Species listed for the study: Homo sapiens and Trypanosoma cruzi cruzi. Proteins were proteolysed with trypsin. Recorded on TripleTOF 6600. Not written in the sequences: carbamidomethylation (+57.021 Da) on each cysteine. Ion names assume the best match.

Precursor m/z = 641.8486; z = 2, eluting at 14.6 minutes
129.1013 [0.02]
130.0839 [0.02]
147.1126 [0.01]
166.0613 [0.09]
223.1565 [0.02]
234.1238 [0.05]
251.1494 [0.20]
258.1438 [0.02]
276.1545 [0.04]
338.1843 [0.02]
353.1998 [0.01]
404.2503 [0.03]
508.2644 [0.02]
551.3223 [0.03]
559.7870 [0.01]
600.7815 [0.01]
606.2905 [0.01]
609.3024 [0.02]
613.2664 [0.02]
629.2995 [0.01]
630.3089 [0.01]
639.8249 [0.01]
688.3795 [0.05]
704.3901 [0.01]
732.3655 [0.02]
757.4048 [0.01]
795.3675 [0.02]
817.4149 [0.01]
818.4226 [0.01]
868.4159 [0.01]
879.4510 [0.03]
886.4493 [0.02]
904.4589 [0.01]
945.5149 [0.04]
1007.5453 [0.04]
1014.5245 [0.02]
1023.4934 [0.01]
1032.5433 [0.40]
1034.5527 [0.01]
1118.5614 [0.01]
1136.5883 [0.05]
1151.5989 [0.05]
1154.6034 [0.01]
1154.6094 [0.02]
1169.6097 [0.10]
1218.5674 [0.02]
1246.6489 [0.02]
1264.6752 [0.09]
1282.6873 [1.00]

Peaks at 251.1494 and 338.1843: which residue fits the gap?
The difference is 87.0349, which corresponds to serine (S), residue mass 87.0320.

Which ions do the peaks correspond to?
| m/z | ion |
|---|---|
| 147.1126 | y1 +K |
| 276.1545 | y2 +E |
| 404.2503 | y3 +K |
| 551.3223 | y4 +F |
| 688.3795 | y5 +H |
| 817.4149 | y6 +E |
| 945.5149 | y7 +K |
| 1032.5433 | y8 +S |
| 1169.6097 | y9 +H |
| 251.1494 | b2 +IH |
| 338.1843 | b3 +S |
| 732.3655 | b6 +KEH |
| 879.4510 | b7 +F |
| 1007.5453 | b8 +K |
| 1136.5883 | b9 +E |
| 129.1013 | y1-H2O |
| 130.0839 | y1-NH3 |
| 258.1438 | y2-H2O |
| 1014.5245 | y8-H2O |
| 508.2644 | y8-NH3++ |
| 1151.5989 | y9-H2O |
| 1118.5614 | b9-H2O |
| 559.7870 | b9-H2O++ |
| 223.1565 | a2 |
| 1282.6873 | parent |

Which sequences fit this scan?
IHSKEHFKEK
Assignment confidence: very high, 99%
Close rivals: none close